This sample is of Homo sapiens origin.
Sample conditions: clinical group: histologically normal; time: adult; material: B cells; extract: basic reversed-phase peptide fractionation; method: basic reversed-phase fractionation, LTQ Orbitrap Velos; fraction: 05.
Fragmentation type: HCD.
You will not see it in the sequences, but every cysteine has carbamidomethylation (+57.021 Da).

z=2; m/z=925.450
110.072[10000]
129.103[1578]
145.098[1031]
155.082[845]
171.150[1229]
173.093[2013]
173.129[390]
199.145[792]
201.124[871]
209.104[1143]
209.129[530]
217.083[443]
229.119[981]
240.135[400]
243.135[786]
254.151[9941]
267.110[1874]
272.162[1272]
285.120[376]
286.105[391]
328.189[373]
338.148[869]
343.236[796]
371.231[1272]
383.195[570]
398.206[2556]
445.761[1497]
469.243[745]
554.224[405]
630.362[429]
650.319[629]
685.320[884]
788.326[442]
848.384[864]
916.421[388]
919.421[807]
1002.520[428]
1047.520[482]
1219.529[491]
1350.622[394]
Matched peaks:
- 398.21: y3
- 469.24: y4
- 685.32: y6
- 848.38: y7
- 919.42: y8
- 1047.52: y9
- 1350.62: y12
- 173.09: b2
- 272.16: b3
- 371.23: b4
- 1002.52: b10
- 243.14: y2-H2O
- 155.08: b2-H2O
- 254.15: b3-H2O
- 145.10: a2
- 343.24: a4
- 171.15: internal VV-CO
- 173.13: internal TV-CO
- 199.15: internal VV
- 201.12: internal TV
- 209.10: internal AH
- 217.08: internal ES
- 229.12: internal VE
- 267.11: internal HE
- 328.19: internal VVE
- 338.15: internal EAH
- 110.07: immonium H
Possible sequences:
1. ATVVESSEKAYSEAHEI, probability 0.99
Modifications: none
Explained intensity: 84%
Taxon: Homo sapiens
Precursor neutral mass: 1848.885 Da
Order not shown by the fragments: A1-T2, S6-E8, S12-E13, H15-I17